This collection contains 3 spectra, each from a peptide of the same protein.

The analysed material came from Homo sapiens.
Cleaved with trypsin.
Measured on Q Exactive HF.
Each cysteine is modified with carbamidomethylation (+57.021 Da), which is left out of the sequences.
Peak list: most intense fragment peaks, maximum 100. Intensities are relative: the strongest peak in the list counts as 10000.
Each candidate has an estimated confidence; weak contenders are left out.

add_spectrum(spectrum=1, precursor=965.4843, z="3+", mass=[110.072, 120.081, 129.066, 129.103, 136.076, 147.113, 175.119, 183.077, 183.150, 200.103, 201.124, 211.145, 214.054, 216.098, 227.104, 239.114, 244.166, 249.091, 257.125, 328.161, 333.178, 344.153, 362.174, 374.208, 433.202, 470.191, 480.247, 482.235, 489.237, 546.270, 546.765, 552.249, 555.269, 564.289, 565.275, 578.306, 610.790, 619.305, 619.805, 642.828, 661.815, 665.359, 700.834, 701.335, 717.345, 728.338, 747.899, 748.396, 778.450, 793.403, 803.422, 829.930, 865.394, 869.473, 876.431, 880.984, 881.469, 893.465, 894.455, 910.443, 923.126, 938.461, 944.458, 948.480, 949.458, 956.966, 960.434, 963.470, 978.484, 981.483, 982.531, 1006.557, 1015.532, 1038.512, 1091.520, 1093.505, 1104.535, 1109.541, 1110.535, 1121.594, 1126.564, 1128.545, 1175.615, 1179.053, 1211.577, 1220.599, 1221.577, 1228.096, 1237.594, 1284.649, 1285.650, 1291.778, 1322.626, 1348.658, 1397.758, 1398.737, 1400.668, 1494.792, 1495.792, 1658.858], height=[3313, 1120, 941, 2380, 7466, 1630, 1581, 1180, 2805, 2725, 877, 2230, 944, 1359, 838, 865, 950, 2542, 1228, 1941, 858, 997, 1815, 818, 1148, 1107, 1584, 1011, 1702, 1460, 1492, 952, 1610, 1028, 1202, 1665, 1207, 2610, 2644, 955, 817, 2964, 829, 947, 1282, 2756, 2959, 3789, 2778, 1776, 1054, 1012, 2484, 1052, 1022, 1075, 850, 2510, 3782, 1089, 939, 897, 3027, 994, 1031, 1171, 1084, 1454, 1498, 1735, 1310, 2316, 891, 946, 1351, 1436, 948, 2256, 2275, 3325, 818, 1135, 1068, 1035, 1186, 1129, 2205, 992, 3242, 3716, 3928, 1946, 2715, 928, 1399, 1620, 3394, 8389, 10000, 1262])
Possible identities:
1. AQQIHSQTSQQYPLYDLDLGKFGEK (confidence 0.99)
Fragment matches: 110.072: H immonium, 120.081: F immonium, 129.103: y1-H2O, 136.076: Y immonium, 147.113: y1, 183.077: b2-NH3, 183.150: int. PL-CO, 200.103: b2, 211.145: int. PL, 216.098: int. SQ, 257.125: int. QQ, 328.161: b3, 333.178: y3, 374.208: int. YPL, 480.247: y4, 482.235: b9-H2O++, 489.237: int. PLYD, 546.270: b10-H2O++, 546.765: b10-NH3++, 555.269: b10++, 578.306: b5, 610.790: b11-NH3++, 619.305: b11++, 619.805: b11++ 13C, 642.828: y11++, 665.359: y6, 700.834: b12++, 701.335: b12++ 13C, 717.345: int. PLYDLD, 747.899: y13++, 748.396: y13++ 13C, 778.450: y7, 793.403: b7, 876.431: b8-H2O, 893.465: y8, 894.455: b8, 948.480: y16-H2O++, 963.470: b9-H2O, 981.483: b9, 1006.557: y9, 1091.520: b10-H2O, 1109.541: b10, 1110.535: b10 13C, 1121.594: y10, 1237.594: b11, 1284.649: y11, 1285.650: y11 13C, 1397.758: y12, 1400.668: b12, 1494.792: y13, 1495.792: y13 13C

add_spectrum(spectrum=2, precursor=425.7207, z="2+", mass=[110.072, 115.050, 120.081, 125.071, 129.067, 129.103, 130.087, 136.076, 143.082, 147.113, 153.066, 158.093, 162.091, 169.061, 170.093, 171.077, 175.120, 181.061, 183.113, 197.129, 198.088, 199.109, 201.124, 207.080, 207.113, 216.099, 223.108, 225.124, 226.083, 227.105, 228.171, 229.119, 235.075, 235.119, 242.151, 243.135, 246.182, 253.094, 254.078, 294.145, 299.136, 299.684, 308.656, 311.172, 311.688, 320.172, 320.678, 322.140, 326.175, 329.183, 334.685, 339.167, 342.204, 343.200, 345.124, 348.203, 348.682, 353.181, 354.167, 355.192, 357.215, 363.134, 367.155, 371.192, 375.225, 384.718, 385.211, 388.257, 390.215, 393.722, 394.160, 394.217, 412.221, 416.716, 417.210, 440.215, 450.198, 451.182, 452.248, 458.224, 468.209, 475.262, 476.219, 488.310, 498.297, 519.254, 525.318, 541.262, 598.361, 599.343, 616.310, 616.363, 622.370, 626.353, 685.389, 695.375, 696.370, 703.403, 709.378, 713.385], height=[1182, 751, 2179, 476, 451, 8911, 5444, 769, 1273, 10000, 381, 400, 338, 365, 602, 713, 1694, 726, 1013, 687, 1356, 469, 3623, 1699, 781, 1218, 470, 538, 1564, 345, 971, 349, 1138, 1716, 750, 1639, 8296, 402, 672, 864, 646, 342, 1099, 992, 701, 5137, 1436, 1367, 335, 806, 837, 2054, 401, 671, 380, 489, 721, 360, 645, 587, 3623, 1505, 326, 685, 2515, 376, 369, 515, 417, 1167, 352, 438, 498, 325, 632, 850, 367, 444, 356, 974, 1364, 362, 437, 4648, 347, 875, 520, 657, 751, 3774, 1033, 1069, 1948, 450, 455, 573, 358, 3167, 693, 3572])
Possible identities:
1. M(ox)SQLEVK (confidence 0.99)
Fragment matches: 129.103: y1-H2O, 130.087: y1-NH3, 147.113: y1, 171.077: b2-CH4SO, 207.080: a2, 228.171: y2-H2O, 235.075: b2, 246.182: y2, 299.136: b3-CH4SO, 299.684: y5-H2O++, 311.172: int. SQL-H2O, 329.183: int. SQL, 342.204: int. LEV, 343.200: y6-H2O++, 345.124: b3-H2O, 353.181: int. QLE-H2O, 357.215: y3-H2O, 363.134: b3, 371.192: int. QLE, 375.225: y3, 393.722: p-CH4SO++, 412.221: b4-CH4SO, 416.716: p-H2O++, 417.210: p-NH3++, 458.224: int. SQLE, 476.219: b4, 488.310: y4, 541.262: b5-CH4SO, 598.361: y5-H2O, 599.343: y5-NH3, 616.363: y5, 685.389: y6-H2O, 703.403: y6

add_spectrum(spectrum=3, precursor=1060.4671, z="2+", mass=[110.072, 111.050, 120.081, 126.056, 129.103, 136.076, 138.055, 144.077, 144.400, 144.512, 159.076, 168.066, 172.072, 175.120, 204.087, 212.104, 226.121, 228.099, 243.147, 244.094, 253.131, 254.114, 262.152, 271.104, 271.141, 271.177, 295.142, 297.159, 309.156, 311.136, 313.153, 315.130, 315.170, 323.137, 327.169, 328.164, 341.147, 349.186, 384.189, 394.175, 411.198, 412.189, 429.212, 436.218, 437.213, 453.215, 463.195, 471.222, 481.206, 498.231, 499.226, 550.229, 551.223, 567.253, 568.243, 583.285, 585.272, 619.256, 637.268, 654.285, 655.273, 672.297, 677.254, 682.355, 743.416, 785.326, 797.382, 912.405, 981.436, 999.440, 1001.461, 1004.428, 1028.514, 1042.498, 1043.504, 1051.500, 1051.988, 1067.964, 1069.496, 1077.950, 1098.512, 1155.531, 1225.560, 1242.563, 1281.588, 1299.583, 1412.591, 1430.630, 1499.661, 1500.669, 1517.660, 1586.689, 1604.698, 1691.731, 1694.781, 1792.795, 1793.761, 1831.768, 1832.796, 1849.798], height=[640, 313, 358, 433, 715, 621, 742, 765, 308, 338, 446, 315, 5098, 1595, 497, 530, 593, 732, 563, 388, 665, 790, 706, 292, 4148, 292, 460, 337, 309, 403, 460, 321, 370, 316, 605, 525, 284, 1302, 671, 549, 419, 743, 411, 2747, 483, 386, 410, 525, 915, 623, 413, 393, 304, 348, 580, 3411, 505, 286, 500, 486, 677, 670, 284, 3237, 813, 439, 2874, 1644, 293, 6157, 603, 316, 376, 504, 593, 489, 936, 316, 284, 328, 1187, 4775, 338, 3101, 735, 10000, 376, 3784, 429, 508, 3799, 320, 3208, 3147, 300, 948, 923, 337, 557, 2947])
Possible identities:
1. NGVGTSSSMGSGVSDDVFSSSR (confidence 0.99)
Fragment matches: 120.081: F immonium, 144.077: a2, 159.076: int. GT, 172.072: b2, 175.120: y1, 243.147: a3, 253.131: b3-H2O, 254.114: b3-NH3, 262.152: y2, 271.141: b3, 311.136: b4-NH3, 315.170: int. GVGT, 328.164: b4, 349.186: y3, 411.198: b5-H2O, 412.189: b5-NH3, 429.212: b5, 436.218: y4, 498.231: b6-H2O, 583.285: y5, 585.272: b7-H2O, 672.297: b8-H2O, 682.355: y6, 797.382: y7, 912.405: y8, 981.436: y9-H2O, 999.440: y9, 1098.512: y10, 1155.531: y11, 1242.563: y12, 1281.588: y13-H2O, 1299.583: y13, 1430.630: y14, 1499.661: y15-H2O, 1500.669: y15-H2O 13C, 1517.660: y15, 1586.689: y16-H2O, 1604.698: y16, 1691.731: y17, 1831.768: y19-H2O, 1849.798: y19

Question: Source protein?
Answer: Desmoplakin (DSP, P15924).